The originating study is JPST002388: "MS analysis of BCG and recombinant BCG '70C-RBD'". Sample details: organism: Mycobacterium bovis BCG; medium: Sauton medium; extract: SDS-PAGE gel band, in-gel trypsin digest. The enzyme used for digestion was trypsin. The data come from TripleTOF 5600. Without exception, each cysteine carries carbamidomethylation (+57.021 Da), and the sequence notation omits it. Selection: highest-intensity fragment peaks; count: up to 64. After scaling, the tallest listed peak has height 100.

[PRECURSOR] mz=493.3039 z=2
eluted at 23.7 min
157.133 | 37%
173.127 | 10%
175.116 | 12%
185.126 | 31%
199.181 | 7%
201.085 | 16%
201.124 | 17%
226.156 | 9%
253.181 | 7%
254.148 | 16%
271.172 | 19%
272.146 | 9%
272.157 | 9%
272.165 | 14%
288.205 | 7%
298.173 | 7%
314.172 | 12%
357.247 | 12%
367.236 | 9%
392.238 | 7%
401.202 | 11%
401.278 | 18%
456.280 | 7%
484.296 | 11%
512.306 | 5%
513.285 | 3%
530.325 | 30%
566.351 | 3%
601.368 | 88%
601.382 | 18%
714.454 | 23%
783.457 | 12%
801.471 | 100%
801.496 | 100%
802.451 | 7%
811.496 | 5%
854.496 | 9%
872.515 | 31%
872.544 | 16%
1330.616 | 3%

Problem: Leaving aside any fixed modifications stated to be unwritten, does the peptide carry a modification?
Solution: The answer is no.

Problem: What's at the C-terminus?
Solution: Arginine, R.

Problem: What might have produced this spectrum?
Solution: LASLAELLR
Est. probability: 99%

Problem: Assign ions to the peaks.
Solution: y1 at 175.116, y2 at 288.205, y3 at 401.278, y4 at 530.325, y5 at 601.368, y6 at 714.454, y7 at 801.471, y8 at 872.515, b2 at 185.126, b3 at 272.157, b5 at 456.280, b8 at 811.496, y2-NH3 at 271.172, y7-H2O at 783.457, y7-H2O++ at 392.238, y8-H2O at 854.496, b3-H2O at 254.148, b4-H2O at 367.236, a2 at 157.133, parent-H2O++ at 484.296, SL-CO internal at 173.127, AE internal at 201.085, SL internal at 201.124, LAE internal at 314.172, SLAE internal at 401.202

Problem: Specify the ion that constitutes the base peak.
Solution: The ion at m/z 801.471 is y7, corresponding to the last 7 residues (SLAELLR), charge 1+.

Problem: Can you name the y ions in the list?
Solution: y1, y2, y3, y4, y5, y6, y7 and y8.